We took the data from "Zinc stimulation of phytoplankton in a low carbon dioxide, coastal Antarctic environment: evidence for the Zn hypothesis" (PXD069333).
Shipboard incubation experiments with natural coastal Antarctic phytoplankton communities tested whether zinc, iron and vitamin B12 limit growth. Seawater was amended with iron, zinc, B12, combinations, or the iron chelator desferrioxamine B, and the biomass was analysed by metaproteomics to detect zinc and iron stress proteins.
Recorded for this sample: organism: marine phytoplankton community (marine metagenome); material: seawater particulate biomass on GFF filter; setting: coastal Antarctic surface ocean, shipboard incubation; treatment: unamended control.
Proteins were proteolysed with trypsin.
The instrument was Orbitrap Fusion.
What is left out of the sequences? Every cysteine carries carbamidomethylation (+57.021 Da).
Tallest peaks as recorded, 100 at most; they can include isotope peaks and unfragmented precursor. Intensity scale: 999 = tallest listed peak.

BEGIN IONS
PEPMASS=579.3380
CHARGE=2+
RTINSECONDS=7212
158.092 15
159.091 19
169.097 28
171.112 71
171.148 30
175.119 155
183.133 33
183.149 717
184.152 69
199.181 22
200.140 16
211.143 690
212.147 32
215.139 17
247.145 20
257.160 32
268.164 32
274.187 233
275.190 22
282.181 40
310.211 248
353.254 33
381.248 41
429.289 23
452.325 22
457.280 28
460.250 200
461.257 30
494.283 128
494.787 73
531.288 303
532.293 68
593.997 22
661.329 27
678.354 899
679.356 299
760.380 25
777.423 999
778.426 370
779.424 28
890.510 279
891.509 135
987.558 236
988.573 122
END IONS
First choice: VAPLVFAGEVR
Probability: 0.99
Modifications: none; Elemental formula: C54H88N14O14; Calculated mass: 1156.6604 Da; Matched intensity: 95%; Bond coverage: 8 of 10; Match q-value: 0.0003; Neutral mass: 1156.661 Da; Order not fixed by the main ion series: V1-A2, G8-E9
Identified fragments: 158.09 y1-NH3; 169.10 int AP; 171.11 b2; 175.12 y1; 183.15 int PL-CO; 184.15 int PL-CO isotope; 211.14 int PL; 212.15 int PL isotope; 247.15 int VF; 257.16 y2-NH3; 268.16 b3; 274.19 y2; 275.19 y2 isotope; 282.18 int APL; 310.21 int PLV; 353.25 a4; 381.25 b4; 457.28 int PLVF; 460.25 y4; 461.26 y4 isotope; 494.28 y9++; 494.79 y9++ isotope; 531.29 y5; 532.29 y5 isotope; 661.33 y6-NH3; 678.35 y6; 679.36 y6 isotope; 777.42 y7; 778.43 y7 isotope; 779.42 y7 2nd isotope; 890.51 y8; 891.51 y8 isotope; 987.56 y9